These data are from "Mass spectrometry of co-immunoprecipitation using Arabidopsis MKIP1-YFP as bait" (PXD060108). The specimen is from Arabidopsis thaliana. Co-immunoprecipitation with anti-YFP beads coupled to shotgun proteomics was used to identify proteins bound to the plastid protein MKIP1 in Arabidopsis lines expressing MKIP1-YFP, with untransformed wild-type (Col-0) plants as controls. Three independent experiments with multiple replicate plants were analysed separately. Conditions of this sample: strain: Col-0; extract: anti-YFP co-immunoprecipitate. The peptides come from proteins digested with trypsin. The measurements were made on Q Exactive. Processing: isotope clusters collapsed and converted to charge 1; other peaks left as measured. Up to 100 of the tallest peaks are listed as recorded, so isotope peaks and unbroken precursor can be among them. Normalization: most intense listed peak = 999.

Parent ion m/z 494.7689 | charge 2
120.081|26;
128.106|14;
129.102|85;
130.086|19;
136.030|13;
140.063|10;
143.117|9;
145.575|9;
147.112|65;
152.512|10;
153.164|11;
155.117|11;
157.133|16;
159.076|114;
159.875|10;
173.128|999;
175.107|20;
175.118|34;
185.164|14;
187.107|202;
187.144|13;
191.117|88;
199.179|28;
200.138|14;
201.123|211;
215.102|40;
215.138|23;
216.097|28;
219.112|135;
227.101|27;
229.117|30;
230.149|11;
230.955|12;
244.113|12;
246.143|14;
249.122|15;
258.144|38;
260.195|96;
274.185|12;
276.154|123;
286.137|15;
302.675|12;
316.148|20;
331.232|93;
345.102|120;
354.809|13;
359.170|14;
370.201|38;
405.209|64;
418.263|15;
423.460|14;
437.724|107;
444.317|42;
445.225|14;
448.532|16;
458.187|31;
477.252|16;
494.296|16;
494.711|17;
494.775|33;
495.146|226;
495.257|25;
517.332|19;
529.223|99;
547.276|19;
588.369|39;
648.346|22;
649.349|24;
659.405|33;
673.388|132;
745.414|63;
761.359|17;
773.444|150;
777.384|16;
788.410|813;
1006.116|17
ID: TVDNDLALK
Match probability: 99%
Alternatives: none
Mods: none | Elemental formula: C42H73N11O16 | Calculated monoisotopic mass: 987.5237 Da | Error: -0.4 ppm | Intensity explained: 59% | Bond coverage: 6 of 8 | Measured neutral mass: 987.523 Da | Residues whose order the peaks leave open: T1-V2, N4-D5
Annotation: 129.102 -> y1-18; 130.086 -> y1-17; 147.112 -> y1; 173.128 -> a2; 187.107 -> int VD-28; 201.123 -> b2; 215.102 -> int VD; 229.117 -> int DL; 260.195 -> y2; 316.148 -> b3; 331.232 -> y3; 345.102 -> int DND; 444.317 -> y4; 458.187 -> int DNDL; 673.388 -> y6; 788.410 -> y7